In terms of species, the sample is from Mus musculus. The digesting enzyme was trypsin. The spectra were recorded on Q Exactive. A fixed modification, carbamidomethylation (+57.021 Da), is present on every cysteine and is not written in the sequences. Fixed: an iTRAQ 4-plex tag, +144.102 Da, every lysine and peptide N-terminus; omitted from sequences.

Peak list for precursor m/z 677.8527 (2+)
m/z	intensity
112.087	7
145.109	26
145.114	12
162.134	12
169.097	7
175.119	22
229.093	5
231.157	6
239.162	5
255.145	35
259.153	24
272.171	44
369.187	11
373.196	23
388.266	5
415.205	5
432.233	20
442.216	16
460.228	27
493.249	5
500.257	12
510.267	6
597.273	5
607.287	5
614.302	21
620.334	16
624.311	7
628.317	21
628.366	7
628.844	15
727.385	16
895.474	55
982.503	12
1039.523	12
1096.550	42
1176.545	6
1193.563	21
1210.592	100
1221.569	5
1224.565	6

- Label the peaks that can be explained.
  175.119 -> y1 +R; 272.171 -> y2 +P; 500.257 -> y4 +NN; 614.302 -> y5 +N; 727.385 -> y6 +L; 895.474 -> y8 +PA; 982.503 -> y9 +S; 1039.523 -> y10 +G; 1096.550 -> y11 +G; 259.153 -> b1 +N; 373.196 -> b3 +GG; 460.228 -> b4 +S; 628.317 -> b6 +PA; 255.145 -> y2-NH3; 369.187 -> y3-NH3; 597.273 -> y5-NH3; 442.216 -> b4-H2O; 231.157 -> a1; 432.233 -> a4; 169.097 -> PA internal; 229.093 -> NN internal; 510.267 -> PALNN internal; 624.311 -> PALNNN internal; 112.087 -> imm R-NH3; 145.109 -> whole tag

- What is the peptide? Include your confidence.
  {"NGGSPALNNNPR": "very high"}

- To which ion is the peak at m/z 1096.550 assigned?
  The signal at m/z 1096.550 is annotated y11: the last 11 residues (GGSPALNNNPR), charge 1+.